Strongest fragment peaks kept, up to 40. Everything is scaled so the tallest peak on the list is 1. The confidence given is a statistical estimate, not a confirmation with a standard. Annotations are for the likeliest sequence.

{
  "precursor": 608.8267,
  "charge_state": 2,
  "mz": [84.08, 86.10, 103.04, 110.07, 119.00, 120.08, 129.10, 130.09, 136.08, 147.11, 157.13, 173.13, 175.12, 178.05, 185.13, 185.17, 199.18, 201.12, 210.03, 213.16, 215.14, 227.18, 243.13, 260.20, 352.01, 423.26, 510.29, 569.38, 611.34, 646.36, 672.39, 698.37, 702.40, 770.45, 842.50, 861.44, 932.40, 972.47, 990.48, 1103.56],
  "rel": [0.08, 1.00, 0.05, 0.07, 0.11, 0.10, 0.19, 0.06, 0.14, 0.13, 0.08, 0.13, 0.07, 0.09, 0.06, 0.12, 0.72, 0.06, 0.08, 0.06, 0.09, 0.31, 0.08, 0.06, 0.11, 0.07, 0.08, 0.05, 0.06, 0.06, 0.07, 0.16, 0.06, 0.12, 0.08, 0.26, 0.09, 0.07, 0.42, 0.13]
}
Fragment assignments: 147.11 is y1 +K | 260.20 is y2 +L | 423.26 is y3 +Y | 510.29 is y4 +S | 611.34 is y5 +T | 698.37 is y6 +S | 861.44 is y7 +Y | 990.48 is y8 +E | 1103.56 is y9 +L | 227.18 is b2 +IL | 129.10 is y1-H2O | 130.09 is y1-NH3 | 972.47 is y8-H2O | 199.18 is a2 | 215.14 is internal LE-CO | 243.13 is internal LE | 84.08 is immonium K-NH3 | 86.10 is immonium L/I | 136.08 is immonium Y
Putative peptide: ILEYSTSYLK
Assignment confidence: 99%
PTMs: none; Theoretical neutral mass: 1215.6387 Da; Error: +0.1 ppm; Intensity explained: 70%; Bond coverage: 9 of 9; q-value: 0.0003; Observed mass: 1215.639 Da; Residues the ladder does not order: none

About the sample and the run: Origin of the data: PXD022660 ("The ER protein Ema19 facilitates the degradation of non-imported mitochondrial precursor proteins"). Species listed for the study: Chlamydomonas reinhardtii and Saccharomyces cerevisiae. Sample conditions: material: cell lysate; medium: full medium with 2% glucose; extract: GFP-Trap co-immunoprecipitation, on-bead tryptic digest. Digestion protease: trypsin. Mass spectrometer: Q Exactive HF. The peak lists were processed by MaxQuant, which moves fragments of known charge to their 1+ m/z.